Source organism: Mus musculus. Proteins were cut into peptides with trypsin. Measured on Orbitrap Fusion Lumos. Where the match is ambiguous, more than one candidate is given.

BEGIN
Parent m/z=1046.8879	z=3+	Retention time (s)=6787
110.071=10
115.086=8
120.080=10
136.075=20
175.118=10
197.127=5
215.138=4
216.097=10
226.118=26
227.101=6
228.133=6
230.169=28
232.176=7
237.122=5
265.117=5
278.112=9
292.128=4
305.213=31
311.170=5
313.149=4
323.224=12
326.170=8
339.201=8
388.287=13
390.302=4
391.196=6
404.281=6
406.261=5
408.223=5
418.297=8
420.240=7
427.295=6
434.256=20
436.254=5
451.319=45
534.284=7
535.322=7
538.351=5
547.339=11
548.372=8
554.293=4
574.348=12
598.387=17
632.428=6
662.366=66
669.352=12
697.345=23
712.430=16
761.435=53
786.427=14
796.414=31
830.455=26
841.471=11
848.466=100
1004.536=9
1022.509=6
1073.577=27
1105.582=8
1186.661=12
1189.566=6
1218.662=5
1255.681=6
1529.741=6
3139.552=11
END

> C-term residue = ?
Lysine (K)

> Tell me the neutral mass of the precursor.
In daltons, 3137.642, from (m/z − 1.00728) × 3.

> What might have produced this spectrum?
[TMTpro]-ELDVSPQLSQYNLELTYENFK[TMTpro], secure, 99%

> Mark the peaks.
y1	451.32
y2	598.39
y3	712.43
y4	841.47
y5	1004.54
y6	1105.58
y7	1218.66
b1	434.26
b2	547.34
b3	662.37
b4	761.44
b5	848.47
b7	1073.58
b8	1186.66
b5-H2O	830.46
b9-H2O	1255.68
a1	406.26
internal LT-H2O	197.13
internal LT	215.14
internal SQ	216.10
internal PQ	226.12
internal NL	228.13
internal TY-CO	237.12
internal TY	265.12
internal YN	278.11
internal QY	292.13
internal SPQ	313.15
internal PQL	339.20
internal YNL	391.20
internal PQLSQ	554.29
imm F	120.08
imm Y	136.08
intact tag	305.21